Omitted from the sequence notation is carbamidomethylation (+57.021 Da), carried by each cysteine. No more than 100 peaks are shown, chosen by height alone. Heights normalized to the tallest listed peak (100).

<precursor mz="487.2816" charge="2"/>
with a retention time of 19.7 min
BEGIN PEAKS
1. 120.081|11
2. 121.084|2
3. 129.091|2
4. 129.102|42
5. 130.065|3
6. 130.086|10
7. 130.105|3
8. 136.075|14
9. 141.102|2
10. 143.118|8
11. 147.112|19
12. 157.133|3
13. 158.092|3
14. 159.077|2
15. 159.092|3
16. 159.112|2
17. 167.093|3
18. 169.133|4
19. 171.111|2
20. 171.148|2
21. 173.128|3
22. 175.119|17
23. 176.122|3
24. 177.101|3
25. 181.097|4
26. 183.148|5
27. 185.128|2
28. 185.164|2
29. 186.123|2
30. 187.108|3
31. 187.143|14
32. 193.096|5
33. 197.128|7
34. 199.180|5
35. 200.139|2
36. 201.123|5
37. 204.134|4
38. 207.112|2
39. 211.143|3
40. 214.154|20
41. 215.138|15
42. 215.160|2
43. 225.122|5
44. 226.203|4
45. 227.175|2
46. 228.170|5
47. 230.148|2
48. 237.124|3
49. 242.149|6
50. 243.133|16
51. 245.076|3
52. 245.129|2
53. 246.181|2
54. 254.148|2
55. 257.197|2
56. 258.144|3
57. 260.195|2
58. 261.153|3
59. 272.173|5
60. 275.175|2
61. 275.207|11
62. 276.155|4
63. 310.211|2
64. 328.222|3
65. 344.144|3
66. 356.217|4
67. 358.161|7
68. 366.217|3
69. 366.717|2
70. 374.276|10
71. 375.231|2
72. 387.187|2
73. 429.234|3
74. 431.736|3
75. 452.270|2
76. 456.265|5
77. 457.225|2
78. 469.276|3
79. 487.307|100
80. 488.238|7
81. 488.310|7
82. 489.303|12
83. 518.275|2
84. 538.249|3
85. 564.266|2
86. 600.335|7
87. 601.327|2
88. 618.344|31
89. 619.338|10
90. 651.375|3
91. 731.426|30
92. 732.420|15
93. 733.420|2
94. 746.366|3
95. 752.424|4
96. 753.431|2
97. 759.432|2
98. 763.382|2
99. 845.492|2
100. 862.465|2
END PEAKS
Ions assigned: y1 147.11 | y2 275.21 | y3 374.28 | y4 489.30 | y5 618.34 | y6 731.43 | y6++ 366.22 | b2 243.13 | b3 356.22 | y1-H2O 129.10 | y1-NH3 130.09 | y2-H2O 257.20 | y5-H2O 600.34 | b2-H2O 225.12 | a2 215.14 | a3 328.22 | internal-EDV 344.14 | internal-LED 358.16 | internal-LEDV 457.23 | y1-H2O isotope 130.11 | y6++ isotope 366.72
Top candidate: [+27.9949]-TLLEDVKK
Conf.: 85%
Mods: formylation on the N-terminus
Bond coverage: 6 of 7
Precursor neutral mass: 972.549 Da
Stretches of unproven order: T1-L2

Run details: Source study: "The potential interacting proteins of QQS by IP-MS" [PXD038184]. Sample: Arabidopsis thaliana. The study looks for proteins that interact with QQS during Arabidopsis pollen development. Anther proteins from wild type and from plants overexpressing tagged QQS (35S:QQS-Flag or 35S:QQS-GFP) at flower stages 12-15 were immunoprecipitated with anti-Flag or GFP-Trap beads and analysed by mass spectrometry. Cleavage enzyme: trypsin. Instrument and fragmentation method: LTQ, HCD.